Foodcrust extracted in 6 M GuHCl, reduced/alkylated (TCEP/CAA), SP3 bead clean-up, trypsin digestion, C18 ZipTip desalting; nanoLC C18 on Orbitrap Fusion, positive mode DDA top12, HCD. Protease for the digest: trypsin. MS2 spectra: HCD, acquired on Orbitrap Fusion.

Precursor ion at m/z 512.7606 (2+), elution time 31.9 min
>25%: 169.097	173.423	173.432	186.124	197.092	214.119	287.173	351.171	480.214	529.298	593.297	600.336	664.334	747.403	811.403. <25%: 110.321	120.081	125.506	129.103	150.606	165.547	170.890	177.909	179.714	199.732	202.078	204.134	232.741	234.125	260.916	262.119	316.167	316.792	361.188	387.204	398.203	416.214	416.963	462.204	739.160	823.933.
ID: VNFALEM(+15.99)GK [99%]
Chemical formula: C45H73N11O14S | Bond coverage: 6 of 8 | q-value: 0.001 | Source protein: Pyruvate kinase (pk, B5DGU1) | Species: Salmo salar
Identified fragments: 120.081 immonium F, 129.103 y1-H2O, 186.124 a2, 197.092 b2-NH3, 204.134 y2, 214.119 b2, 234.125 internal-NF-CO, 262.119 internal-NF, 287.173 y3-CH4SO, 351.171 y3, 361.188 b3, 416.214 y4-CH4SO, 462.204 y4-H2O, 480.214 y4, 529.298 y5-CH4SO, 593.297 y5, 600.336 y6-CH4SO, 664.334 y6, 747.403 y7-CH4SO, 811.403 y7